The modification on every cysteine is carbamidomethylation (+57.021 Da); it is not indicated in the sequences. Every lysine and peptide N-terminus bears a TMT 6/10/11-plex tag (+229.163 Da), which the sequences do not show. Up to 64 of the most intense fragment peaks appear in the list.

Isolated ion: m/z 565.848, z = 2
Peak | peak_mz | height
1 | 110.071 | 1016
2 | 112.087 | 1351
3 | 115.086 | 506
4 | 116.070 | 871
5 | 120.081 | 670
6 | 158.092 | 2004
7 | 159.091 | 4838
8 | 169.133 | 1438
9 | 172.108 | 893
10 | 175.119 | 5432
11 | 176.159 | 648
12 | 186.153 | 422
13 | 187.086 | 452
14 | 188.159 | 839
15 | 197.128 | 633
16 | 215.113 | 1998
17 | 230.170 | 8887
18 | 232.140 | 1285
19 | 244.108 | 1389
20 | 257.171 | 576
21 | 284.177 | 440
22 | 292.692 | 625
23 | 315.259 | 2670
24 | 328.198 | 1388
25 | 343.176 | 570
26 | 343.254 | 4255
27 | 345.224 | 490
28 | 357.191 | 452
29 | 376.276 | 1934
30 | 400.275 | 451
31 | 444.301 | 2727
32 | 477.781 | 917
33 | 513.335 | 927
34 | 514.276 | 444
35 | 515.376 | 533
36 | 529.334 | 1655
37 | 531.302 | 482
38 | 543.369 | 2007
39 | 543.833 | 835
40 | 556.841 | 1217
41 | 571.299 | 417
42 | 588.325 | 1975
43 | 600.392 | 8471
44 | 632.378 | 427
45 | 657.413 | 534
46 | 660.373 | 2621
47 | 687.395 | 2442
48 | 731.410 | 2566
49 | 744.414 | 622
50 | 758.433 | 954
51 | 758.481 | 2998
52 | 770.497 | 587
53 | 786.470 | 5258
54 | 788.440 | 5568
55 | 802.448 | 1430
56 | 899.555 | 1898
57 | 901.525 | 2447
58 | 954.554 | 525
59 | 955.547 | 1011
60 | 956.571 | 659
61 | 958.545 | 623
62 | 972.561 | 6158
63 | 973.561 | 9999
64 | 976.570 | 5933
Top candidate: LTVGWLGR, secure
Theoretical neutral mass: 1129.6811 Da
Bonds covered: 7 of 7
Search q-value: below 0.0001
From protein: Histidine ammonia-lyase (Hal, P35492)
Residues: 22-29
Taxon: Mus musculus
Observed mass: 1129.681 Da
Order not fixed by the main ion series: none
Fragment matches:
* 112.087 = Imm-R-NH3
* 158.092 = y(1)-NH3
* 159.091 = Imm-W
* 175.119 = y(1)
* 215.113 = y(2)-NH3
* 230.170 = tag ion
* 232.140 = y(2)
* 244.108 = internal-GW
* 315.259 = a(1)
* 328.198 = y(3)-NH3
* 343.176 = internal-VGW
* 343.254 = b(1)
* 345.224 = y(3)
* 357.191 = internal-GWL
* 444.301 = b(2)
* 514.276 = y(4)-NH3
* 515.376 = a(3)
* 531.302 = y(4)
* 543.369 = b(3)
* 556.841 = p-H2O++
* 571.299 = y(5)-NH3
* 588.325 = y(5)
* 600.392 = b(4)
* 687.395 = y(6)
* 786.470 = b(5)
* 788.440 = y(7)
* 899.555 = b(6)
* 956.571 = b(7)
Probably co-isolated: LWMAAMQQDPVASSHK [z=4] - y(1) 376.276, y(2) 513.335, b(2) 529.334, b(3) 660.373, b(4) 731.410, y(5) 758.433, b(5) 802.448, y(7) 954.554

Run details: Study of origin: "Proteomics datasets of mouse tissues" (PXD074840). Species sampled: Mus musculus. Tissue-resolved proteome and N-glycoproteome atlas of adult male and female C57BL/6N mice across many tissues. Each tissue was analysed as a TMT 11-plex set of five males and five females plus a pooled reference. Recorded for this sample: strain: C57BL/6N; sex: male and female mixed in TMT set. Protein digestion was performed with trypsin. Precursors were fragmented using HCD; instrument: Orbitrap Exploris 240.